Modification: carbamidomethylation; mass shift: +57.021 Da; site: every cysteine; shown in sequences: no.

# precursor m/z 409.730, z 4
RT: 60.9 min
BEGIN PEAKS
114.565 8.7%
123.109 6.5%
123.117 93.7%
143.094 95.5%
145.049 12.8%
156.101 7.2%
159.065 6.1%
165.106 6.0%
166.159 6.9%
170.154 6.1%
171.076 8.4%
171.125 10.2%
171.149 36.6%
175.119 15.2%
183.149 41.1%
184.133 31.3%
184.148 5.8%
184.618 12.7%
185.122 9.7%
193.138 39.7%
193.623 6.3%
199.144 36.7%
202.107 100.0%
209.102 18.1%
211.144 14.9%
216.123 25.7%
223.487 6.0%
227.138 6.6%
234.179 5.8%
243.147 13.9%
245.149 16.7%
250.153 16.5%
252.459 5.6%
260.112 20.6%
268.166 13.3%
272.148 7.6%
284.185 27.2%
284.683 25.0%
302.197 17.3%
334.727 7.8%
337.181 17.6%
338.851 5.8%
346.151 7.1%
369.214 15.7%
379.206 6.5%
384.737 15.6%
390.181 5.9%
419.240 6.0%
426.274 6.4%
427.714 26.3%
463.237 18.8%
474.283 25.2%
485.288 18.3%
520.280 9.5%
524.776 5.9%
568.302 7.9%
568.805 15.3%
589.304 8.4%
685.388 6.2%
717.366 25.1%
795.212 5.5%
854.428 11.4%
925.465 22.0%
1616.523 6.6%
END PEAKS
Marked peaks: y1 +R = 175.119, y3 +WL = 474.283, y4 +D = 589.304, y5 +Q = 717.366, y6 +H = 854.428, y6++ = 427.714, y7 +A = 925.465, y7++ = 463.237, y9++ +PI = 568.302, y9+++ = 379.206, b2 +VV = 199.144, b3-H2O = 268.166, b4-H2O = 369.214, a2 = 171.149, PIAH internal = 419.240, y9++ iso1 = 568.805
Leading candidate: VVSTLPIAHQDWLR picked at isotope +1
Match probability: 0.99
PTMs: none
Chemical formula: C75H119N21O20
Intensity explained: 25%
Backbone bonds with an ion: 8 of 13
Observed mass: 1634.891 Da (M+1 peak)

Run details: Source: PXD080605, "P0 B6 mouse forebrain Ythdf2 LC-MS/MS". Experimental condition: organism: Mus musculus; strain: C57BL/6; material: forebrain; time: postnatal day 0; genotype: wild type; treatment: IgG control pull-down; extract: co-immunoprecipitation, in-gel digest. Peptides were produced with trypsin as the protease. Fragmentation: HCD; instrument: Q Exactive Plus.